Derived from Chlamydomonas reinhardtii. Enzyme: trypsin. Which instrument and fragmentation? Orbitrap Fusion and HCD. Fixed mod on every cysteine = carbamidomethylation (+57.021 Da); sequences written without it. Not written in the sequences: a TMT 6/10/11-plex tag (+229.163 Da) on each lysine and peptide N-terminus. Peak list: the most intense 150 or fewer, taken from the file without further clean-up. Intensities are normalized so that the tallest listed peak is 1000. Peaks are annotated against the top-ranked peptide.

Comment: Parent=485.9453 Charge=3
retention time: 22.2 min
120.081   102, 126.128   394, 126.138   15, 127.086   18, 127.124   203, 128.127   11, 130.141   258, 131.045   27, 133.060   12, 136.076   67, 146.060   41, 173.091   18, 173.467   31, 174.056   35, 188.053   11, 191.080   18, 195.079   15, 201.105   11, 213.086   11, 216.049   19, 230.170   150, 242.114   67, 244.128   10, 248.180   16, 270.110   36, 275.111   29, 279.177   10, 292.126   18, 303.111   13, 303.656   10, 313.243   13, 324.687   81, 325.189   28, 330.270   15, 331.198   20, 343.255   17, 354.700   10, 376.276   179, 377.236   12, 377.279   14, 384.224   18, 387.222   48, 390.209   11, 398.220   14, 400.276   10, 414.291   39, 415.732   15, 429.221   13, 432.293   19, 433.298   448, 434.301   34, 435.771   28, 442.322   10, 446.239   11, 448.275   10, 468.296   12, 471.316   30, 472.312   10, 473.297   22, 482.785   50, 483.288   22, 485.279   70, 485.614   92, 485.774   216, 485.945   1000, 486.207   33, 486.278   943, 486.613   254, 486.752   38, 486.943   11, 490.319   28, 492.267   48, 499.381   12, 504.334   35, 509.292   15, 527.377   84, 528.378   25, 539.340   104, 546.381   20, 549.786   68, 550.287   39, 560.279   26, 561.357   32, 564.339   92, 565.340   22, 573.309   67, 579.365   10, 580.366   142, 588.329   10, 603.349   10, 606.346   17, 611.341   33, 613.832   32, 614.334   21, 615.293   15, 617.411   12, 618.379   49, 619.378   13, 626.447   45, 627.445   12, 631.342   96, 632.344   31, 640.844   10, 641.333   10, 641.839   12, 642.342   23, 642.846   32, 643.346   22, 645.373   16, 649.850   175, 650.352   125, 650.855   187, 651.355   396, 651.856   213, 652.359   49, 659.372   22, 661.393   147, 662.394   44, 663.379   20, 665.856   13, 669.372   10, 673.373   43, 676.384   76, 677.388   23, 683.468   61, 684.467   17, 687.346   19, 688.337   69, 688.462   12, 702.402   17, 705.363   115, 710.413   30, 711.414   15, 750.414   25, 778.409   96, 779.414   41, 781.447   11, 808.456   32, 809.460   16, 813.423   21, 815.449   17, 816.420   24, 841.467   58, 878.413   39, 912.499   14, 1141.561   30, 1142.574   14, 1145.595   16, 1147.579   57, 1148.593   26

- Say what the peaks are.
  y1 376.276 | y2 433.298 | y3 564.339 | y4 661.393 | y4^2+ 331.198 | y5 808.456 | y6^2+ 482.785 | b1 377.236 | b2 492.267 | b3^2+ 324.687 | b4^2+ 398.220 | b3-NH3 631.342 | b4-NH3 778.409 | prec^3+ 485.945 | imm. F 120.081 | cleaved tag 230.170 | reporter ion 126.128 | reporter ion 127.124 | reporter ion 128.127 | reporter ion 130.141 | b3^2+ 13C 325.189 | y1 13C 377.279 | y2 13C 434.301 | y6^2+ 13C 483.288 | prec^3+ 13C 486.278 | prec^3+ 13C2 486.613 | prec^3+ 13C3 486.943 | y3 13C 565.340 | b3-NH3 13C 632.344 | y4 13C 662.394 | b4-NH3 13C 779.414 | y5 13C 809.460

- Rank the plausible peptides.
  FDRFPMGK
Conf.: firm, 99%
Next best: none close

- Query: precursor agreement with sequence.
  The calculated m/z equals 485.9443; accordingly, the error equals +2.1 ppm.

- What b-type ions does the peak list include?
  b1, b2, b3 and b4.

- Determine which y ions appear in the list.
  y1, y2, y3, y4, y5 and y6.